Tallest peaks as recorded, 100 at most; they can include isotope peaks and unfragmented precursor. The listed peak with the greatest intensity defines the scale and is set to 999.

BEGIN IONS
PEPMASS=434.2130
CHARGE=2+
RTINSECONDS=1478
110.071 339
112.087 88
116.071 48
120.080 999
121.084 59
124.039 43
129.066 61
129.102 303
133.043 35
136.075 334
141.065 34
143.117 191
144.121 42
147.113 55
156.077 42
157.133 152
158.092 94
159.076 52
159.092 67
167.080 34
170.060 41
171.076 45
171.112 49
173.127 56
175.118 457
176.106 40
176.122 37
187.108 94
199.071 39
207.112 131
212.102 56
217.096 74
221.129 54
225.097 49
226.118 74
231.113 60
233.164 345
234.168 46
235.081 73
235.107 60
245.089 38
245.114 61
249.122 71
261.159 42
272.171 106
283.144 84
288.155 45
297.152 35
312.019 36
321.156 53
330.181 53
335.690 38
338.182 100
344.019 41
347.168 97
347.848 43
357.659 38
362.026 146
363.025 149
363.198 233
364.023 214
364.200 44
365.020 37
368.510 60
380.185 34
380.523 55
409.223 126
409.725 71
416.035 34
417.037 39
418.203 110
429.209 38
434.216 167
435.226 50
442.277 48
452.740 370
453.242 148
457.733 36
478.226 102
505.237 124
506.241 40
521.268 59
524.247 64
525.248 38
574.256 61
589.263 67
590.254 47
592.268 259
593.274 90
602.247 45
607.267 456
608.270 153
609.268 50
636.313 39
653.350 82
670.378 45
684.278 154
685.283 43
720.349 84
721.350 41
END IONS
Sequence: FIEDSTR
Est. probability: 99%
Modifications: none
Error: -2.2 ppm
Share of listed intensity explained: 40%
Backbone bonds with an ion: 6 of 6
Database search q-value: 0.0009
Observed mass: 866.411 Da
Order not shown by the fragments: none
What each peak is: 120.08 is imm(F) | 175.12 is y1 | 607.27 is y5 | 233.16 is a2 | 592.27 is b5 | 363.20 is y3 | 434.22 is precursor^2 | 608.27 is y5 13C | 505.24 is b4 | 478.23 is y4 | 158.09 is y1-NH3 | 593.27 is b5 13C | 112.09 is imm(R-NH3) | 720.35 is y6 | 589.26 is y5-H2O | 574.26 is b5-H2O | 121.08 is imm(F) 13C | 609.27 is y5 13C2 | 234.17 is a2 13C | 364.20 is y3 13C | 261.16 is b2 | 721.35 is y6 13C | 506.24 is b4 13C | 176.12 is y1 13C

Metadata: In terms of species, the sample is from Arabidopsis thaliana. Sample details: genotype: PRR9:PRR9-GFP transgenic; material: seedlings; treatment: blue light 40 µmol m-2 s-1; time: 5 h blue light from ZT0 (ZT5); medium: MS medium with 3% sucrose; extract: GFP-Trap immunoprecipitation of PRR9-GFP, on-bead trypsin digest. enzyme=trypsin. Recorded with HCD fragmentation (instrument: Orbitrap Fusion Lumos).